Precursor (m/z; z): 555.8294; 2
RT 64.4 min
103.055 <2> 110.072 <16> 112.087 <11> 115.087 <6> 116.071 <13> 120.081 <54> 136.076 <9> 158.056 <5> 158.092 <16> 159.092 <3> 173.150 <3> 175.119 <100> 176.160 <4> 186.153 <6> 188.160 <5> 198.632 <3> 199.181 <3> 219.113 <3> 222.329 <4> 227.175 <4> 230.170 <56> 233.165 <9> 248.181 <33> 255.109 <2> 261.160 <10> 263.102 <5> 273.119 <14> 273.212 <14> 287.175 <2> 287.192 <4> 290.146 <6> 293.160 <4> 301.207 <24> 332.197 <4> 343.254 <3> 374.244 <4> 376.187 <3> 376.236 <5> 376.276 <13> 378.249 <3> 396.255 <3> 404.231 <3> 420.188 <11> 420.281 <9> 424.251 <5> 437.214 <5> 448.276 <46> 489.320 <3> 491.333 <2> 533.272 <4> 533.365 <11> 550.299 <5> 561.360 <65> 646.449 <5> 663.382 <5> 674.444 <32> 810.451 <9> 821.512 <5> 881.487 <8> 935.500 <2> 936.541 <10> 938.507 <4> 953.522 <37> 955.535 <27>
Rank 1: [TMT6plex]-AFLLFDR (confidence 99%)
Precursor mass error: +0.6 ppm
Matched intensity: 69%
Cleavages seen: 6 of 6
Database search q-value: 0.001
Neutral mass: 1109.644 Da
Fragment matches:
y1 +R 175.12
y2 +D 290.15
y3 +F 437.21
y4 +L 550.30
y5 +L 663.38
y5(2+) 332.20
y6 +F 810.45
b1 +[TMT6plex]-A 301.21
b2 +F 448.28
b3 +L 561.36
b4 +L 674.44
b5 +F 821.51
b6 +D 936.54
y1-NH3 158.09
y2-NH3 273.12
y3-NH3 420.19
y4-NH3 533.27
a1 273.21
a2 420.28
a3 533.37
a4 646.45
internal LL-CO 199.18
internal LL 227.18
internal FL-CO 233.17
internal FL 261.16
internal FD 263.10
internal FLL 374.24
internal LFD 376.19
Imm-R-NH3 112.09
Imm-F 120.08
cleaved tag 230.17

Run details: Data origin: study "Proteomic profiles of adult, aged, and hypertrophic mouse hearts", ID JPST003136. The biological material was derived from Mus musculus. Left ventricles homogenized and sonicated, trypsin digested, TMT 10-plex labelled, high-pH reversed-phase fractionated; nanoLC on Easy-nLC, 120 min gradient, Q-Exactive HF DDA top 15. Sample conditions: strain: C57BL/6J; material: heart left ventricle. The peptides come from proteins digested with trypsin. Fragmented using HCD.